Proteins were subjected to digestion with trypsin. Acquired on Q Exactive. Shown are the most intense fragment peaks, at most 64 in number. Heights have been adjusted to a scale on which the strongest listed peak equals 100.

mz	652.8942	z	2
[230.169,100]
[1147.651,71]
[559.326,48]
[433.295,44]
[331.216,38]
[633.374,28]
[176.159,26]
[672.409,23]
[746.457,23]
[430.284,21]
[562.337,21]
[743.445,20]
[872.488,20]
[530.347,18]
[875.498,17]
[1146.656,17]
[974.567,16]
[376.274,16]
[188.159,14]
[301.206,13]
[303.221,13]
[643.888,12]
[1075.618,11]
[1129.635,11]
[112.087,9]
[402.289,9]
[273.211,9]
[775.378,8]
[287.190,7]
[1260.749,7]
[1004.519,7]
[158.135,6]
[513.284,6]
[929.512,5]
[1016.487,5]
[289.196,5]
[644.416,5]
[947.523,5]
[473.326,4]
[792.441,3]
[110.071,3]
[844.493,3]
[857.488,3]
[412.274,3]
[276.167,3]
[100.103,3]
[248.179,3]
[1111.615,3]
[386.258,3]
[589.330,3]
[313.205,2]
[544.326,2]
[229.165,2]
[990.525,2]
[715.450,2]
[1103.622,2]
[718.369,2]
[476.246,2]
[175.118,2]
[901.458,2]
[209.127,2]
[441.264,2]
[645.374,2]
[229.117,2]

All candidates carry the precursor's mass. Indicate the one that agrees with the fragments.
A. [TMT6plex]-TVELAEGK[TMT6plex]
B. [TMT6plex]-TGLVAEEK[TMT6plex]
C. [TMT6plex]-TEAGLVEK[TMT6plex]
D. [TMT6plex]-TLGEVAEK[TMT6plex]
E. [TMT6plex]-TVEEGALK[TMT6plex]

Answer: A
Matched b and y ions per candidate: 14 for A, 4 for B, 4 for C, 4 for D and 8 for E.

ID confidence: 99%
Fragment annotation:
229.117 → VE internal
230.169 → intact tag
303.221 → a1
331.216 → b1
376.274 → y1
402.289 → a2
412.274 → b2-H2O
430.284 → b2
433.295 → y2
544.326 → y3-H2O
559.326 → b3
562.337 → y3
633.374 → y4
643.888 → p-H2O^2
644.416 → a4
672.409 → b4
715.450 → a5
743.445 → b5
746.457 → y5
844.493 → a6
857.488 → y6-H2O
872.488 → b6
875.498 → y6
929.512 → b7
974.567 → y7